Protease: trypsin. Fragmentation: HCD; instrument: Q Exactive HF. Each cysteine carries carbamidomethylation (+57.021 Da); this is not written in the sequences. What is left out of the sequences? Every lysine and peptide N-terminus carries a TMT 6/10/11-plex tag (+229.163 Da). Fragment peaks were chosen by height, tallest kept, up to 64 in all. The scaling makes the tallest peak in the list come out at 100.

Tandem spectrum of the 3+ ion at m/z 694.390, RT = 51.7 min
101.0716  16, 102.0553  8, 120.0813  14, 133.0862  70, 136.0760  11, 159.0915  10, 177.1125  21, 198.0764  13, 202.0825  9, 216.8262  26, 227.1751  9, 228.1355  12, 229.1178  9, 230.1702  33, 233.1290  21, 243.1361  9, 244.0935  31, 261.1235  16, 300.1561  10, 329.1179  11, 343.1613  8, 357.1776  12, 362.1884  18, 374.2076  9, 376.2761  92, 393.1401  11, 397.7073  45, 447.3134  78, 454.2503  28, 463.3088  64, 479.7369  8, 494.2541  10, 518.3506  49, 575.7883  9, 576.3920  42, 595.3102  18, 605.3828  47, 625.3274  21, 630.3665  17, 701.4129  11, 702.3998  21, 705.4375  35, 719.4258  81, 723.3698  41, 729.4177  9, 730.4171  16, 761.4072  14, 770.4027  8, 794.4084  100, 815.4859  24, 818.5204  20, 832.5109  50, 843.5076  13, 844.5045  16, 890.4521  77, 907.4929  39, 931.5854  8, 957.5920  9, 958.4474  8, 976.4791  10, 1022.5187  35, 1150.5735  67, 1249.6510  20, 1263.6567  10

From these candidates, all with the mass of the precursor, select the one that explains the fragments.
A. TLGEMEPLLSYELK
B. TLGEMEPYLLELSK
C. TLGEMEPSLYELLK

B, sequence TLGEMEPYLLELSK. Matches (b and y ions) = 4 for A, 10 for B and 4 for C.

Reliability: highly likely, 90%
Peak labels: y1 +K (376.2761); y2 +S (463.3088); y3 +L (576.3920); y4 +E (705.4375); y5 +L (818.5204); b4 (630.3665); b5 +M (761.4072); b6 +E (890.4521); b8 +PY (1150.5735); b9 +L (1263.6567); int(LGE) (300.1561); int(PYL) (374.2076); int(PYLLEL) (729.4177); Imm-E (102.0553); Imm-Y (136.0760); cleaved tag (230.1702)